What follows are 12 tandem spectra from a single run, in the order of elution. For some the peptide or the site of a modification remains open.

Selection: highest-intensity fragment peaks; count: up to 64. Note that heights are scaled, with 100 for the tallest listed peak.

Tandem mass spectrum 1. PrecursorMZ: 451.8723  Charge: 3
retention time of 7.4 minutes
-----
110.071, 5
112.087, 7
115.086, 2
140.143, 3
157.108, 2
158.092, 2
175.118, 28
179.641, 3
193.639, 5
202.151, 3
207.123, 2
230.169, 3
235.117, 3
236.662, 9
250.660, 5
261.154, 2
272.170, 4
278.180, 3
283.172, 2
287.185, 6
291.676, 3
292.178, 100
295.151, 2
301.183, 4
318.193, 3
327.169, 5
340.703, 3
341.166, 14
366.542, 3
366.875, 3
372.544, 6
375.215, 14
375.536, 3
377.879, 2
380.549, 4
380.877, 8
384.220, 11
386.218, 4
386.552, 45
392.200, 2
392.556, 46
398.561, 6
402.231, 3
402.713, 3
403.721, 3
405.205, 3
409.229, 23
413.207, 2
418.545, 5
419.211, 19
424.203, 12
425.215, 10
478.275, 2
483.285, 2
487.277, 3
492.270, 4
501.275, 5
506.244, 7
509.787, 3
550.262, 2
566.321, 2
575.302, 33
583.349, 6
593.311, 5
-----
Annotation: y1 at 175.118, y3 at 409.229, b1++ at 193.639, b2++ at 250.660, b3++ at 341.166, y1-H2O at 157.108, y1-NH3 at 158.092, y2-NH3 at 295.151, y3-NH3 at 392.200, y5-H3PO4 at 575.302, b2-NH3 at 483.285, b3-H3PO4 at 583.349, b3-H3PO4++ at 292.178, b4-H3PO4++ at 340.703, b5-H3PO4++ at 424.203, precursor-H3PO4+++ at 419.211, PH-CO internal at 207.123, PH internal at 235.117, imm H at 110.071, imm R-NH3 at 112.087, whole tag at 230.169
Interpretation: [+229.1629]-RNT[+79.9663]PS[+79.9663]PHR
Est. probability: 80%
Other candidates: none close

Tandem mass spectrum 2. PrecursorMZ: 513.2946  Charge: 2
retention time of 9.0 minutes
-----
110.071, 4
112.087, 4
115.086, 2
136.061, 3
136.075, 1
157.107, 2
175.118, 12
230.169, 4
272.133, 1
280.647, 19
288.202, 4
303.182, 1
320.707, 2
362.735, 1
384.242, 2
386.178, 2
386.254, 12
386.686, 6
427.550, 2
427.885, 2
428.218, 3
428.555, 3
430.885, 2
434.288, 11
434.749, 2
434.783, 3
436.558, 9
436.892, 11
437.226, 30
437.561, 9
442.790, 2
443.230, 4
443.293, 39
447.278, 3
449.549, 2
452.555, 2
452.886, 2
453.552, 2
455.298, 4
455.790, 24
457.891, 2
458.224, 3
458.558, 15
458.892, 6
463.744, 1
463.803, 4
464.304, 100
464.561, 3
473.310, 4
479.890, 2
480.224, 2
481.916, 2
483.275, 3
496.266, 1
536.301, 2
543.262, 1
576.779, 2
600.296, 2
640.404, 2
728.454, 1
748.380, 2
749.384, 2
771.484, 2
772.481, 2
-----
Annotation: none made
Interpretation: no reliable match

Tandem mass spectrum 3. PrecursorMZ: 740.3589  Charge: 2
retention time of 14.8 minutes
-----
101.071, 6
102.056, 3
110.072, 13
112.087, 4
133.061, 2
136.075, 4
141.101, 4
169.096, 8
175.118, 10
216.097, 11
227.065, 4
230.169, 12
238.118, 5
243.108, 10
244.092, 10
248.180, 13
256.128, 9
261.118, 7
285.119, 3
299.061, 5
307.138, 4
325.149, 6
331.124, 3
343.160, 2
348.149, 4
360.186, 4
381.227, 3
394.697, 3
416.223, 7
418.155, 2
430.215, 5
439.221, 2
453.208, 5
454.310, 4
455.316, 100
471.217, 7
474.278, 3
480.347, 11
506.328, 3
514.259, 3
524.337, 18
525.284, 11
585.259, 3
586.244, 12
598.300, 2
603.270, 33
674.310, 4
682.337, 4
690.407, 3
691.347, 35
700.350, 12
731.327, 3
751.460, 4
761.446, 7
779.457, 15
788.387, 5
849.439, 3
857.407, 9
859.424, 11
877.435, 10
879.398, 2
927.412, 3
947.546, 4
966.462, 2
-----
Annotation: none made
Interpretation: unassigned

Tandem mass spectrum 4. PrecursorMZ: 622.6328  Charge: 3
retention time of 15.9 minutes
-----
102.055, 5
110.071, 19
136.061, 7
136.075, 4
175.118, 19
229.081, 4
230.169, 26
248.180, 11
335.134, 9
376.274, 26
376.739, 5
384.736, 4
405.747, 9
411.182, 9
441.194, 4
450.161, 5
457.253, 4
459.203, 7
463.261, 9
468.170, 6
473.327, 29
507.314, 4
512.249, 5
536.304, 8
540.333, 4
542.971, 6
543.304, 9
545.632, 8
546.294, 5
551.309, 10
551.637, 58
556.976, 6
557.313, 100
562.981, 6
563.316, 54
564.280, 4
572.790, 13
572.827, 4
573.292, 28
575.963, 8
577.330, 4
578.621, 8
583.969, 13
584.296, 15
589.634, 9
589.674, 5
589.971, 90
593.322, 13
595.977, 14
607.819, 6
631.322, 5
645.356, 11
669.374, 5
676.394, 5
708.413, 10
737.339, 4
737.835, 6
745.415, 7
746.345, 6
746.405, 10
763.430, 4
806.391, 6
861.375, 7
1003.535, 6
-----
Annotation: y1 at 175.118, y5 at 577.330, y6 at 676.394, b6++ at 512.249, y7-H3PO4 at 745.415, b5-H3PO4++ at 405.747, b6-H3PO4++ at 463.261, precursor-H3PO4+++ at 589.971, whole tag at 230.169
Interpretation: [+229.1629]-NAT[+79.9663]RRDS[+79.9663]VLTTSR
Est. probability: 75%
Other candidates: none close

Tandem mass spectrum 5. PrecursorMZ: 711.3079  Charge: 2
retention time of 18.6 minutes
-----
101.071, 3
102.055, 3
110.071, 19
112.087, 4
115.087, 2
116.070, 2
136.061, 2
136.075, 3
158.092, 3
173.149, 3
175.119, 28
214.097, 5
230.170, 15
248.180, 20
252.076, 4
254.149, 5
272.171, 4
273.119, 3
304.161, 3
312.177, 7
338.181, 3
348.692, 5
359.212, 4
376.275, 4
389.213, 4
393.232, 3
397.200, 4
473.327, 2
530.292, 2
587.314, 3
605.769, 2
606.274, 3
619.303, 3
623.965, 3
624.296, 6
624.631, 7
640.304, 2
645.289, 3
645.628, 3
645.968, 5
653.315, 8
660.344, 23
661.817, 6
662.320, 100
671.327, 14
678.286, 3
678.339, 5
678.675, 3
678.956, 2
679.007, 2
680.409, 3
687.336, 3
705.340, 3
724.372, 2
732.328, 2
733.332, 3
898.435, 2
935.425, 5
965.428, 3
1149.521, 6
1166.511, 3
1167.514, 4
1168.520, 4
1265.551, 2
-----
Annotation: y1 at 175.119, y3 at 389.213, y5 at 619.303, b1 at 359.212, y1-NH3 at 158.092, y2-NH3 at 273.119, y9-H3PO4 at 965.428, b5-H3PO4 at 705.340, b7-H3PO4 at 935.425, b9-H3PO4 at 1149.521, precursor-H3PO4++ at 662.320, imm E at 102.055, imm R-NH3 at 112.087, imm Y at 136.075, whole tag at 230.170
Interpretation: [+229.1629]-EGYGS[+79.9663]TEVDR
Est. probability: 45%
Other candidates: none close

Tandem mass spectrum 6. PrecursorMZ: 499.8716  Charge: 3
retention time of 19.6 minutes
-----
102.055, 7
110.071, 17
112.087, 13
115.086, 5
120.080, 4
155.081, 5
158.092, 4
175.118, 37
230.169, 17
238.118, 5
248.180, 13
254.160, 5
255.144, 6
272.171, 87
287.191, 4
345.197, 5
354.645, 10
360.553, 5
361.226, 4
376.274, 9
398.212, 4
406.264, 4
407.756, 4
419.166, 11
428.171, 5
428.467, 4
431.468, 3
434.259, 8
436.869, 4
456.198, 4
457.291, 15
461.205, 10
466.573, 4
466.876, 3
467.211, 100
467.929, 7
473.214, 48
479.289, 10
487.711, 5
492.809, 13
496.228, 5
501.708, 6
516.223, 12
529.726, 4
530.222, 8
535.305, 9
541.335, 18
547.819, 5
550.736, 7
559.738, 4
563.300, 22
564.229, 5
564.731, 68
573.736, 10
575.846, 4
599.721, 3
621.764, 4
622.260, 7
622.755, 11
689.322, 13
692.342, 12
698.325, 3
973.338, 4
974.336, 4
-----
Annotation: none made
Interpretation: unassigned

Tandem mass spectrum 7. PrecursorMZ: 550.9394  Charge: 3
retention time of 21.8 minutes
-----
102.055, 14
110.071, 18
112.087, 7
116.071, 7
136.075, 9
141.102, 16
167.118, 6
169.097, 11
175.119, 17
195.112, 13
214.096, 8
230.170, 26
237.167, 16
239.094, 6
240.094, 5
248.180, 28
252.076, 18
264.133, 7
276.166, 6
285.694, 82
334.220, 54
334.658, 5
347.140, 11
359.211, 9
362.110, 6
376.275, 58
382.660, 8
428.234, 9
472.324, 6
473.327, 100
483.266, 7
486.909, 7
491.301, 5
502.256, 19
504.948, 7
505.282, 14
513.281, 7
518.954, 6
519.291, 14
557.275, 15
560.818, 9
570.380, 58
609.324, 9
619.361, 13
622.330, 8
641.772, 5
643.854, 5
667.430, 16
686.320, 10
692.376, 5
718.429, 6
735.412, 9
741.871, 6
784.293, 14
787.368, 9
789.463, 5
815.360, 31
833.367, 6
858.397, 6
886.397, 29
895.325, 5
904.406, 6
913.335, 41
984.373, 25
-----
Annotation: none made
Interpretation: unassigned

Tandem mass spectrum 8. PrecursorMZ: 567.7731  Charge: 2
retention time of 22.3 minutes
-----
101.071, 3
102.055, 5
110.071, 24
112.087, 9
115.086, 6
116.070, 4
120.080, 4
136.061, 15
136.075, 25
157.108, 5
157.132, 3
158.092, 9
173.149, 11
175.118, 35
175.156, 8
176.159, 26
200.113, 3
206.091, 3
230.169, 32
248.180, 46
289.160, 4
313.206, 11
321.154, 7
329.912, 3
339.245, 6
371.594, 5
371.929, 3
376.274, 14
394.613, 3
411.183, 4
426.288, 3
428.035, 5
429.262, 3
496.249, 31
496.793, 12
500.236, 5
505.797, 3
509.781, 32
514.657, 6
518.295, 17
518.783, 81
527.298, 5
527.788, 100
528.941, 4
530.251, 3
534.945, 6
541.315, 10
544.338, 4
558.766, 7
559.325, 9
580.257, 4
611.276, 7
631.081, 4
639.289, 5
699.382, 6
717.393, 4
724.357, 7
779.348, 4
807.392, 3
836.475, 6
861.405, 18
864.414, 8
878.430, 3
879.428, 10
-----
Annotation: y1 at 175.118, y4 at 496.249, y5 at 611.276, y6 at 724.357, b1 at 411.183, b3 at 639.289, y1-H2O at 157.108, y1-NH3 at 158.092, y2-NH3 at 321.154, b2-H3PO4 at 426.288, b3-H3PO4 at 541.315, b5-H3PO4 at 699.382, b5-H2O at 779.348, precursor-H3PO4++ at 518.783, precursor-H2O++ at 558.766, imm R-NH3 at 112.087, imm Y at 136.075, whole tag at 230.169
Interpretation: [+229.1629]-T[+79.9663]LDSAYR
Est. probability: 90%
Other candidates: none close

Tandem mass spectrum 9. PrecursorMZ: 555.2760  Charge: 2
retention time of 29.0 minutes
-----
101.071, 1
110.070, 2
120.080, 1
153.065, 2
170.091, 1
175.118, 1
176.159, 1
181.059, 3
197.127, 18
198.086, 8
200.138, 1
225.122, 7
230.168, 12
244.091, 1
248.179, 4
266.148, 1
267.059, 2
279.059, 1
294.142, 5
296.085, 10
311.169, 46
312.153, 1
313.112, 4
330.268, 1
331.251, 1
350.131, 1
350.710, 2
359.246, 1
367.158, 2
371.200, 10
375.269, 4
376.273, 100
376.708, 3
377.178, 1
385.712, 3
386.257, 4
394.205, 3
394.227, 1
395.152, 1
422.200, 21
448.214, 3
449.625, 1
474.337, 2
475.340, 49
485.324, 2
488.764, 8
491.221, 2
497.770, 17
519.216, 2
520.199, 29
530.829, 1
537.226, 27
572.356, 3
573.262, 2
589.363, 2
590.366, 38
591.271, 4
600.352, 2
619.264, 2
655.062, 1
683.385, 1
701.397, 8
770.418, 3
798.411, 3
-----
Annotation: none made
Interpretation: no reliable match

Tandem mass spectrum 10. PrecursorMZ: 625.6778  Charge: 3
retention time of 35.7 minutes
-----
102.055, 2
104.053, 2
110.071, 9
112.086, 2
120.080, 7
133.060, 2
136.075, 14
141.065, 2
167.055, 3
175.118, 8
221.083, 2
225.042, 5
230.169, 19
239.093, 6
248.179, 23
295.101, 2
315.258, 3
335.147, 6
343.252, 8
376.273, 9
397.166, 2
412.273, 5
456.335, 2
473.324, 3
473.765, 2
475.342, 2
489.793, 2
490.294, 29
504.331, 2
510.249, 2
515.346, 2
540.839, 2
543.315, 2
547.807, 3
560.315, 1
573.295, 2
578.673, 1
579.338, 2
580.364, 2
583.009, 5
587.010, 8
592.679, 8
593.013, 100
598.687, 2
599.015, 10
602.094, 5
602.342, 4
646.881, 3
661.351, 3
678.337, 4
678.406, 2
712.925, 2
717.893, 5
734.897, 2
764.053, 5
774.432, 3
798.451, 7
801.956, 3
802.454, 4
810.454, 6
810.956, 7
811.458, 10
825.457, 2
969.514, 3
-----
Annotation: y1 at 175.118, y6++ at 490.294, y7++ at 547.807, b1 at 343.252, b2 at 456.335, y2-NH3 at 515.346, y3-NH3 at 678.406, y10-H3PO4++ at 661.351, y11-H3PO4++ at 717.893, b6-H3PO4 at 798.451, b8-H3PO4 at 969.514, b11-H3PO4++ at 801.956, a1 at 315.258, precursor-H3PO4+++ at 593.013, imm R-NH3 at 112.086, imm Y at 136.075, whole tag at 230.169, b11-H3PO4++ iso1 at 802.454
Interpretation: [+229.1629]-LLTGS[+79.9663]DGNLYK[+229.1629]R
Est. probability: 50%
Other candidates: [+229.1629]-LLT[+79.9663]GSDGNLYK[+229.1629]R, probability 25%

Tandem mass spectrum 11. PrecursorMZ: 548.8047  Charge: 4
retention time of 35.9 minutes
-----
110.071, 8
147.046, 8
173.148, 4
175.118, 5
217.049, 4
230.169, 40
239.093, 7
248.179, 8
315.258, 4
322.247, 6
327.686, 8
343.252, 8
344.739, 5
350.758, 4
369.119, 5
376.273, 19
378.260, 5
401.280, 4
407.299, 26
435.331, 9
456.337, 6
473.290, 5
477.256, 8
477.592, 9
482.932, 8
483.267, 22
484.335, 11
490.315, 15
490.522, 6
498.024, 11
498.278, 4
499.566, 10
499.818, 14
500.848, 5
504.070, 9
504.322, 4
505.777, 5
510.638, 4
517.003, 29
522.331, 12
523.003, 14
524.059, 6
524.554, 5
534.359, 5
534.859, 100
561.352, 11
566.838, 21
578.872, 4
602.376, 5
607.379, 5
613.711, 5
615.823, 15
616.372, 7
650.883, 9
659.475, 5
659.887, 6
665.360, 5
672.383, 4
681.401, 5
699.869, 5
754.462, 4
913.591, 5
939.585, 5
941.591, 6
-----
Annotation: y1 at 376.273, y2 at 490.315, y3 at 561.352, b2++ at 350.758, b6++ at 615.823, b7++ at 665.360, y2-NH3 at 473.290, y4-NH3 at 672.383, b6-H3PO4++ at 566.838, b7-H3PO4++ at 616.372, b8-H3PO4++ at 659.887, b8-H2O++ at 699.869, whole tag at 230.169
Interpretation: [+229.1629]-K[+229.1629]IS[+79.9663]FTDVSSQANK[+229.1629]
Est. probability: 60%
Other candidates: [+229.1629]-K[+229.1629]ISFT[+79.9663]DVSSQANK[+229.1629], probability 35%

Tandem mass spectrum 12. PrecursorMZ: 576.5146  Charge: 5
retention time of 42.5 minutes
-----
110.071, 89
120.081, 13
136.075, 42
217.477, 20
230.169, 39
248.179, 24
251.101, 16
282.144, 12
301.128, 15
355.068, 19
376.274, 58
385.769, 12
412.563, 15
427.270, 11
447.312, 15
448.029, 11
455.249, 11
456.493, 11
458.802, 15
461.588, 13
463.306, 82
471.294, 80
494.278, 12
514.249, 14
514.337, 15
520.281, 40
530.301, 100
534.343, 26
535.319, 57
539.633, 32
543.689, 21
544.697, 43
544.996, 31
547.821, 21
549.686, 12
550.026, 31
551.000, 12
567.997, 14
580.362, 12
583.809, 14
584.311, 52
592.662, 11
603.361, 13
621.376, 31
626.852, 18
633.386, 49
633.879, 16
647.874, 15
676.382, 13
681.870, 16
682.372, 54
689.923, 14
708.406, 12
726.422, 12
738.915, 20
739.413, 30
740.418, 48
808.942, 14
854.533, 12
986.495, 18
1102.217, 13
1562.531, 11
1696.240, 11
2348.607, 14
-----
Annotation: y1 at 376.274, y2 at 463.306, y3 at 534.343, y4 at 621.376, y5 at 708.406, y7 at 986.495, b5++ at 520.281, b6++ at 584.311, y4-H2O at 603.361, b5-H3PO4++ at 471.294, b6-H3PO4++ at 535.319, b8-H2O++ at 682.372, b9-H2O++ at 738.915, PTTVD internal at 514.249, imm Y at 136.075, whole tag at 230.169, b9-H2O++ iso1 at 739.413
Interpretation: [+229.1629]-K[+229.1629]LS[+79.9663]GDQITLPTTVDYSSASK[+229.1629]
Est. probability: 90%
Other candidates: none close

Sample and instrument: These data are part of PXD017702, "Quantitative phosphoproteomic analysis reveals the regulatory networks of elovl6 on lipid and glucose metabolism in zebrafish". Taxonomy: Danio rerio. Experimental condition: material: liver; extract: IMAC phosphopeptide enrichment; tmt mix: wild type and elovl6 knockout livers. The digest was prepared with trypsin. Instrument and fragmentation method: Q Exactive Plus, HCD.